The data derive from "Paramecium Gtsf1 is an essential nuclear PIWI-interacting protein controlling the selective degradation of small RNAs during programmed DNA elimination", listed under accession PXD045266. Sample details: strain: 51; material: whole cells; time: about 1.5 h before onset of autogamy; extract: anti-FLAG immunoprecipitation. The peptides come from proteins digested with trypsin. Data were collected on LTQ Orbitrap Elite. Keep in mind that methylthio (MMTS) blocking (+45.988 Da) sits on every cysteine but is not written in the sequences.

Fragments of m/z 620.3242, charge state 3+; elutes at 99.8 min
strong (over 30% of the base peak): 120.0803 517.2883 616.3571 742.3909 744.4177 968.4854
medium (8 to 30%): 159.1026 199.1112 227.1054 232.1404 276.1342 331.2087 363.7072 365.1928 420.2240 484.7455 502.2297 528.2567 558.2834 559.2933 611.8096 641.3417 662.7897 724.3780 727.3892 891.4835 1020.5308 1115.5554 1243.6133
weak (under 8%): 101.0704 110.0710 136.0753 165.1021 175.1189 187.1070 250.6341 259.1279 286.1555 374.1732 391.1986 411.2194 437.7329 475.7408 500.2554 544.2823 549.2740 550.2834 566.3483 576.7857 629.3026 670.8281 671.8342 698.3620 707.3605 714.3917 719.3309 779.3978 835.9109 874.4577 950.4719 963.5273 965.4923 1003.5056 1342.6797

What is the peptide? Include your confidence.
1) INHYLTPEFQVWVGR: near certain, 99%

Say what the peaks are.
175.1189 y(1); 232.1404 y(2); 331.2087 y(3); 517.2883 y(4); 616.3571 y(5); 744.4177 y(6); 891.4835 y(7); 1020.5308 y(8); 559.2933 y(9)(2+); 365.1928 b(3); 528.2567 b(4); 641.3417 b(5); 742.3909 b(6); 420.2240 b(7)(2+); 968.4854 b(8); 484.7455 b(8)(2+); 1115.5554 b(9); 558.2834 b(9)(2+); 1243.6133 b(10); 1342.6797 b(11); 250.6341 y(4)-17(2+); 727.3892 y(6)-17; 874.4577 y(7)-17; 437.7329 y(7)-17(2+); 1003.5056 y(8)-17; 550.2834 y(9)-18(2+); 724.3780 b(6)-18; 411.2194 b(7)-18(2+); 950.4719 b(8)-18; 475.7408 b(8)-18(2+); 549.2740 b(9)-18(2+); 714.3917 a(6); 276.1342 internal-FQ; 286.1555 internal-VW; 374.1732 internal-PEF; 502.2297 internal-PEFQ; 101.0704 Q immonium; 110.0710 H immonium; 120.0803 F immonium; 136.0753 Y immonium

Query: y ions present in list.
y1, y2, y3, y4, y5, y6, y7, y8 and y9.

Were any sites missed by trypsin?
Count: 0.

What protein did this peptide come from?
Uncharacterized protein (POCTA_138.1.T0090058, A0A8S1SCR8, Paramecium octaurelia), residues 3628 to 3642; it is shared, with other genes numbering 1.